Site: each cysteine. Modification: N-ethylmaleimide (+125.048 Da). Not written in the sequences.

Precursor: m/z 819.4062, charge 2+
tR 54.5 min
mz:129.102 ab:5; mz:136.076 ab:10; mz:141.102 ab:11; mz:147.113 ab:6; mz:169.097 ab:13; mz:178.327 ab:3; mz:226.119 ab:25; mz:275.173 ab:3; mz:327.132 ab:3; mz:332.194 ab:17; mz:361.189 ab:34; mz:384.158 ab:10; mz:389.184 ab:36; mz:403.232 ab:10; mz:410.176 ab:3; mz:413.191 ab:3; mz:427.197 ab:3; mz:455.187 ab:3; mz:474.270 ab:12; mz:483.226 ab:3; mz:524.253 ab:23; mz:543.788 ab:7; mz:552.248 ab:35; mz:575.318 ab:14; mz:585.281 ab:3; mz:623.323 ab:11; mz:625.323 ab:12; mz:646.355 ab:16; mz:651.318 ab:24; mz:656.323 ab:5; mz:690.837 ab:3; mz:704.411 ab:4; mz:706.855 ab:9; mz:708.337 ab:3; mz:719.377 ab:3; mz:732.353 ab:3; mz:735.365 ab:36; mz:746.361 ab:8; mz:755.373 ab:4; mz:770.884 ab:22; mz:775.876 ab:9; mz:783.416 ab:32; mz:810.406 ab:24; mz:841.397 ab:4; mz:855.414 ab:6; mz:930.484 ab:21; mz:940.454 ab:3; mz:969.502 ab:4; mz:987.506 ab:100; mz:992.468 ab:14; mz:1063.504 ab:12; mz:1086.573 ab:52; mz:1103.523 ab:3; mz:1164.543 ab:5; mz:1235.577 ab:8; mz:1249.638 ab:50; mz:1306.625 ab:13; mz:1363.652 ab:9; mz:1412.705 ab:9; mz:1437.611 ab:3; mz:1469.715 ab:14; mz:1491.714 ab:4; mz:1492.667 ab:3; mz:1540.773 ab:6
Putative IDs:
* PAGYYVGFHATAAGQK [99%]
Elemental formula: C76H108N20O21 | Theoretical neutral mass: 1636.7998 Da | Share of listed intensity explained: 91% | Bond coverage: 15 of 15 | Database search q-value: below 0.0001 | Specificity: one end was not made by the enzyme | Order taken from the database: none
Identified fragments: 147.113: y1 | 275.173: y2 | 332.194: y3 | 403.232: y4 | 474.270: y5 | 575.318: y6 | 646.355: y7 | 783.416: y8 | 930.484: y9 | 987.506: y10 | 1086.573: y11 | 543.788: y11++ | 1249.638: y12 | 625.323: y12++ | 1412.705: y13 | 706.855: y13++ | 1469.715: y14 | 735.365: y14++ | 1540.773: y15 | 770.884: y15++ | 169.097: b2 | 226.119: b3 | 389.184: b4 | 552.248: b5 | 651.318: b6 | 708.337: b7 | 855.414: b8 | 992.468: b9 | 1063.504: b10 | 1164.543: b11 | 1306.625: b13 | 1363.652: b14 | 1491.714: b15 | 746.361: b15++ | 129.102: y1-H2O | 969.502: y10-H2O | 141.102: a2 | 361.189: a4 | 524.253: a5 | 623.323: a6 | 810.406: parent-H2O++ | 384.158: internal-GYY | 483.226: internal-GYYV | 136.076: imm Y

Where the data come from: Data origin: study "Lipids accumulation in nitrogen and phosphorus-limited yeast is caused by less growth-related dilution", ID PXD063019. Organisms in this study: Yarrowia lipolytica and Rhodotorula toruloides. The sample: strain: IFO0880; material: cells; method: label-free data-dependent acquisition, Orbitrap Fusion Lumos. The proteins underwent trypsin digestion. Peptides were fragmented with HCD.